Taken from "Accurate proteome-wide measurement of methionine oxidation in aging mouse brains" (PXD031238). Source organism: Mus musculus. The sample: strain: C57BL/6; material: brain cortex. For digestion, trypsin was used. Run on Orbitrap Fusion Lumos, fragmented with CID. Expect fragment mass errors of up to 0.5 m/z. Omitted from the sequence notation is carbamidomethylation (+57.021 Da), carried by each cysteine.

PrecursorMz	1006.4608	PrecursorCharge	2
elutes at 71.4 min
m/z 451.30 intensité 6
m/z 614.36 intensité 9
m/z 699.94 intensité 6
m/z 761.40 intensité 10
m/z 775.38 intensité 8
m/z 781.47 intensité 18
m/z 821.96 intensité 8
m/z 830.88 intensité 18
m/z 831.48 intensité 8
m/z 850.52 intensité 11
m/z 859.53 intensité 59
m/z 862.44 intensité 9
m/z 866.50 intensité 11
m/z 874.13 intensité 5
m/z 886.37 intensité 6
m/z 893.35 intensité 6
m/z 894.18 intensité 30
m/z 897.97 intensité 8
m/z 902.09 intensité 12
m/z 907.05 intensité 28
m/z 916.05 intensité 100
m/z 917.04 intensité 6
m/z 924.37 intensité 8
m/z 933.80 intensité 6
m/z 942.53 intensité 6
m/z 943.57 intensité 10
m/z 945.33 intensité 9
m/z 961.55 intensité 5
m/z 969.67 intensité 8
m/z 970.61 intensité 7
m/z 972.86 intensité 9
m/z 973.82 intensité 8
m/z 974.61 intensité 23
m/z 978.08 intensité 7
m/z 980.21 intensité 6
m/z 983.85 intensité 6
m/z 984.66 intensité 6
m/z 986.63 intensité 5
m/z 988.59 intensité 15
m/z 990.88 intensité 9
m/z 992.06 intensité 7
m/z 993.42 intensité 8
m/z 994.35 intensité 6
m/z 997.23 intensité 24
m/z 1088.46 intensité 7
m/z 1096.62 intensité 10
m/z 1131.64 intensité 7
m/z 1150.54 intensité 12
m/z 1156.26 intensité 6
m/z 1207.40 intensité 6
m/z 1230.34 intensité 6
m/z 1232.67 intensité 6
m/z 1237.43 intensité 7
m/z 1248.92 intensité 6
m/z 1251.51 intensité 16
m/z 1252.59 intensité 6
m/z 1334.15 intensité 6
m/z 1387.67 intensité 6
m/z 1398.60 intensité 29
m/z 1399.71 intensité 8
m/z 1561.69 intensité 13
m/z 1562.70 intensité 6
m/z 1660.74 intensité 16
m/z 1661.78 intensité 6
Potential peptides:
1) DLSSEDKSPEYFYVGLY (confident)
Theoretical neutral mass: 2010.9099 Da | Mass error: -1.4 ppm | Explained intensity: 51% | Cleavages seen: 9 of 16 | Source protein: Tetraspanin-2 (Tspan2, Q922J6) | Location: 44-60 | Species: Mus musculus | Neutral mass: 2010.907 Da | Specificity: one end was not made by the enzyme | Residues the ladder does not order: D1-K7, P9-E10
Interpreted peaks: 451.30 (y4); 614.36 (y5); 761.40 (y6); 775.38 (b7); 781.47 (b13^2+); 830.88 (b14^2+); 859.53 (b15^2+); 862.44 (b8); 916.05 (b16^2+); 924.37 (y7); 942.53 (b9-NH3); 997.23 (p-H2O^2+); 1088.46 (b10); 1150.54 (y9); 1251.51 (b11); 1252.59 (b11 13C); 1398.60 (b12); 1399.71 (b12 13C); 1561.69 (b13); 1562.70 (b13 13C); 1660.74 (b14); 1661.78 (b14 13C)